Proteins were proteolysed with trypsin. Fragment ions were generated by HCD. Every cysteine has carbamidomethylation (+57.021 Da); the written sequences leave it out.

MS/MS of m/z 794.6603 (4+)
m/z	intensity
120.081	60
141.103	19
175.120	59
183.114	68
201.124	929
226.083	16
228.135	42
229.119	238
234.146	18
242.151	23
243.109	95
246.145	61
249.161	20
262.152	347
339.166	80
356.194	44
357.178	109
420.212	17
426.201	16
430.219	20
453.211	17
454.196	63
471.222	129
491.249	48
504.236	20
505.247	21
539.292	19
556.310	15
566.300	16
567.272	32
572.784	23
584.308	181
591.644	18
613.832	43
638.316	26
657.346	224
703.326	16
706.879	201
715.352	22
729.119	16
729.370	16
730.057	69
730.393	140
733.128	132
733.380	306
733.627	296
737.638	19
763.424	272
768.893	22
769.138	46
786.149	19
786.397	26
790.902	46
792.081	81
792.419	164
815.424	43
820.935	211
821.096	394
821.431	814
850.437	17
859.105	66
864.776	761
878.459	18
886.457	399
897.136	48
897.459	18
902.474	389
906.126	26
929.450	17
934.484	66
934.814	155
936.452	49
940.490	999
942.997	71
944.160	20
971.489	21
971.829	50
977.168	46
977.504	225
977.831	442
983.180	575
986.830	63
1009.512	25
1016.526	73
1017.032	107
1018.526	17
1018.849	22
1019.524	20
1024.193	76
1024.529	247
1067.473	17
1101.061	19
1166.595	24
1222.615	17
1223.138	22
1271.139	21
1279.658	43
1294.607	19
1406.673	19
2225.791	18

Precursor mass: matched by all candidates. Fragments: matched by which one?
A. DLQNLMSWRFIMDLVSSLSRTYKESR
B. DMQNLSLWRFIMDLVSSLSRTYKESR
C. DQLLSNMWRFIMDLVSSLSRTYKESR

Choose A, DLQNLMSWRFIMDLVSSLSRTYKESR.

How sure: 0.99
Peak identities:
940.490: y23+++
201.124: a2
821.431: y20+++ M+1
864.776: y21+++
983.180: y24+++
886.457: y15++
821.096: y20+++
902.474: y22+++
262.152: y2
763.424: y13++
229.119: b2
657.346: y11++
820.935: y14++
706.879: y12++
584.308: b5
792.419: y19+++ M+1
730.393: y18+++ M+1
471.222: b4
357.178: b3
1017.032: y17++ M+1
243.109: QN internal
792.081: y19+++
339.166: b3-H2O
1016.526: y17++
942.997: y16++
730.057: y18+++
934.484: y16-NH3++
454.196: b4-NH3
120.081: F immonium
175.120: y1
356.194: LQN internal
613.832: y10++
228.135: NL internal
567.272: b5-NH3
1009.512: y8-NH3
242.151: LQ internal
572.784: b9++
715.352: b6
430.219: SWR internal
1222.615: y20-NH3++
453.211: b4-H2O
566.300: b5-H2O
556.310: a5